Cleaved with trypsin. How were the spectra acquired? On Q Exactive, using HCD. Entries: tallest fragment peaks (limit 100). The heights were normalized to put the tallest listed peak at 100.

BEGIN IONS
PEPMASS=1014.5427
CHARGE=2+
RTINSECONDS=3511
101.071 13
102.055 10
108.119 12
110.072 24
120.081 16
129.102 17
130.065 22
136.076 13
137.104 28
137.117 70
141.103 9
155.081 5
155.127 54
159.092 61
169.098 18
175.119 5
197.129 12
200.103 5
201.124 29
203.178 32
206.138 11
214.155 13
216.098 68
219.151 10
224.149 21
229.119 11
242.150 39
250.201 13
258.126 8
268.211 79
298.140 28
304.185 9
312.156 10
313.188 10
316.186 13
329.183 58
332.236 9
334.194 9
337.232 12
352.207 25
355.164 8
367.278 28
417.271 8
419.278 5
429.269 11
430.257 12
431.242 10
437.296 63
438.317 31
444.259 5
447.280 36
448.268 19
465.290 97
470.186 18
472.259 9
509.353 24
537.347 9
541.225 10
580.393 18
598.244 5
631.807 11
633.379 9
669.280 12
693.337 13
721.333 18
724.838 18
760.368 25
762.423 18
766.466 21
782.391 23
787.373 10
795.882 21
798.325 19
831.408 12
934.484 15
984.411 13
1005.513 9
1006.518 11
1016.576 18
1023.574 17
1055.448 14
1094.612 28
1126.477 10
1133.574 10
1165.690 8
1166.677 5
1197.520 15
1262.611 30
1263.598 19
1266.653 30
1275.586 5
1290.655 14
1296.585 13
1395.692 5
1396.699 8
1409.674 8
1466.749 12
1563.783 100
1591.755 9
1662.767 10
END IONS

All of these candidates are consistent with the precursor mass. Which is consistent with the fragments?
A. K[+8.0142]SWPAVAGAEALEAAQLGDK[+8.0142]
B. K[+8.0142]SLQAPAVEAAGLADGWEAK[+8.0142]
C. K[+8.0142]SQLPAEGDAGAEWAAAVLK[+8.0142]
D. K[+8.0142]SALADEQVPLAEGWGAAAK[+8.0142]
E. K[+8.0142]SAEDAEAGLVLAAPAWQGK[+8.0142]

Best fit: C
How many b and y ions does each candidate match? 4 for A, 8 for B, 28 for C, 2 for D and 2 for E.

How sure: 0.99
Fragment ions: 101.071 immonium Q; 102.055 immonium E; 137.117 y1-H2O; 141.103 int. PA-CO; 155.127 y1; 159.092 immonium W; 169.098 int. PA; 200.103 int. AGA; 206.138 b2-H2O; 214.155 int. QL-CO; 216.098 int. SQ; 224.149 b2; 242.150 int. QL; 250.201 y2-H2O; 258.126 int. WA; 268.211 y2; 298.140 int. PAE; 313.188 int. AAAV; 329.183 int. SQL; 334.194 b3-H2O; 352.207 b3; 355.164 int. PAEG; 367.278 y3; 437.296 a4; 438.317 y4; 447.280 b4-H2O; 448.268 b4-NH3; 465.290 b4; 470.186 int. PAEGD; 509.353 y5; 541.225 int. PAEGDA; 580.393 y6; 631.807 b13 2+; 633.379 b6; 724.838 b14 2+; 760.368 b15 2+; 762.423 b7; 766.466 y7; 782.391 y16 2+; 787.373 b16-NH3 2+; 795.882 b16 2+; 831.408 b17 2+; 934.484 b9; 1005.513 b10; 1006.518 b10 13C; 1023.574 y10; 1094.612 y11; 1133.574 b12; 1262.611 b13; 1266.653 y13; 1395.692 y14; 1396.699 y14 13C; 1466.749 y15; 1563.783 y16